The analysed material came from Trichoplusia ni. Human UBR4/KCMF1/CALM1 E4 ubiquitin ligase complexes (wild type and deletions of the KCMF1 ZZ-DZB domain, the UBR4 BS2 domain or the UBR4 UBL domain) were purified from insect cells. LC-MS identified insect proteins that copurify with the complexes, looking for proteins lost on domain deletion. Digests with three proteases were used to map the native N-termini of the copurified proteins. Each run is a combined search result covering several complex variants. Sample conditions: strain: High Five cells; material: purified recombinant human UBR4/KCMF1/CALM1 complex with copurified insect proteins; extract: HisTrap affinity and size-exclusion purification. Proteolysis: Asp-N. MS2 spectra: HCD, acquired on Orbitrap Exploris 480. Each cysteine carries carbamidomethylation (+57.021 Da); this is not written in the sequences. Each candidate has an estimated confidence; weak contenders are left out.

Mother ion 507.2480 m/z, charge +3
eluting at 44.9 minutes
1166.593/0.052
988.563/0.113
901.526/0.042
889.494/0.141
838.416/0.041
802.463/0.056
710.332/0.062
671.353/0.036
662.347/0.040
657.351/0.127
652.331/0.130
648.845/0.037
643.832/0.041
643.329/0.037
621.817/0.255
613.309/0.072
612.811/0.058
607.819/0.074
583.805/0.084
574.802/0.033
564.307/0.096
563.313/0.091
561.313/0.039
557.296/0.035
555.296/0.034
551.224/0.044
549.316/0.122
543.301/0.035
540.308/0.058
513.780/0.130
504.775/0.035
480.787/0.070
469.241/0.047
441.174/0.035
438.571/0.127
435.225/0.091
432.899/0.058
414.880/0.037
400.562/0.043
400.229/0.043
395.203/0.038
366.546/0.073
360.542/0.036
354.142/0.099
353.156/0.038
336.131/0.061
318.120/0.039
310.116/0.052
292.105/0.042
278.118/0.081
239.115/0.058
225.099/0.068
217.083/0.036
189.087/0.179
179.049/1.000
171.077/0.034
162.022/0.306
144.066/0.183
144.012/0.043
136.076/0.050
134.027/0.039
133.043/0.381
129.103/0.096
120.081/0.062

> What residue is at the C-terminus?
Residue: cysteine (C).

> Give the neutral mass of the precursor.
The m/z less the proton mass (1.00728), all multiplied by 3, is 1518.722 Da.

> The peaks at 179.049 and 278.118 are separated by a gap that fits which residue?
Observed 99.069, residue mass 99.068, matched to valine (V).

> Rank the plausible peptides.
DTHSQIKRFEVC, 0.99

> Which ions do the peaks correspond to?
imm. F 120.081, imm. C(cam) 133.043, y1 179.049, a2 189.087, b2 217.083, HS internal 225.099, TH internal 239.115, y2 278.118, b3-H2O 336.131, HSQ internal 353.156, b3 354.142, y10^3 435.225, b4 441.174, b5-H2O 551.224, b9^2 557.296, KRFE internal 561.313, y9-H2O^2 574.802, y9^2 583.805, b10-H2O^2 612.811, b10-NH3^2 613.309, b10^2 621.817, y10-H2O^2 643.329, y10-H2O^2 iso1 643.832, y10^2 652.331, b11-H2O^2 662.347, b11^2 671.353, y5 710.332, y9 1166.593